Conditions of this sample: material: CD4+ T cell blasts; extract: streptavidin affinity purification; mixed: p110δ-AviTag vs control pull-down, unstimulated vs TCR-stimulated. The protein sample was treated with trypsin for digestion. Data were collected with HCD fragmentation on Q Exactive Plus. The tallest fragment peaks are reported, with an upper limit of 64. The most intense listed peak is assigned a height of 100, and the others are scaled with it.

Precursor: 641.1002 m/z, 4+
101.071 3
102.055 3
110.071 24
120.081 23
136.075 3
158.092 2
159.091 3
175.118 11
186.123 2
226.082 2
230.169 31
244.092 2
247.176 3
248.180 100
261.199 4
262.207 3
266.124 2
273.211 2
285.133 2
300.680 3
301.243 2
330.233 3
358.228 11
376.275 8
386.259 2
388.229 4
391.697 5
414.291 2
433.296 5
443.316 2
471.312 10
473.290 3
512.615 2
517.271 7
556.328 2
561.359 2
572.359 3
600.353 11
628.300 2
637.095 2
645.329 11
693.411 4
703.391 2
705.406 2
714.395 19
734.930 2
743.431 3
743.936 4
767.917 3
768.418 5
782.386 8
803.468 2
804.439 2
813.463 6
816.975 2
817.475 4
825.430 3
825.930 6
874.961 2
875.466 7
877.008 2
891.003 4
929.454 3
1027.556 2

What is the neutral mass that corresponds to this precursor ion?
The m/z less the proton mass (1.00728), all multiplied by 4, is 2560.372 Da.

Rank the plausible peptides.
1. [+229.1629]-QIENVVDK[+229.1629]TFFHQENVR (99%)

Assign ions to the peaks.
  101.07 immonium Q
  102.06 immonium E
  110.07 immonium H
  120.08 immonium F
  158.09 y1-NH3
  175.12 y1
  226.08 int. EN-H2O
  230.17 tag ion
  244.09 int. EN
  266.12 int. HQ
  285.13 int. FH
  330.23 a1
  358.23 b1
  388.23 y3
  391.70 y6^2
  443.32 a2
  471.31 b2
  473.29 int. DK[+229.1629]
  517.27 y4
  572.36 a3
  600.35 b3
  628.30 y5-NH3
  645.33 y5
  714.40 b4
  743.43 b9^2
  743.94 b9^2 13C
  767.92 y10^2
  768.42 y10^2 13C
  782.39 y6
  813.46 b5
  816.98 b10^2
  817.48 b10^2 13C
  825.43 y11^2
  825.93 y11^2 13C
  874.96 y12^2
  929.45 y7
  1027.56 b7

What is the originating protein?
Large subunit GTPase 1 homolog (Lsg1, Q3UM18), residues 573 to 589.

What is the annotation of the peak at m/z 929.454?
The identity of the m/z 929.454 peak is y7: the last 7 residues (FHQENVR), charge 1+.

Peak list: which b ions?
b1, b2, b3, b4, b5, b7, b9 and b10.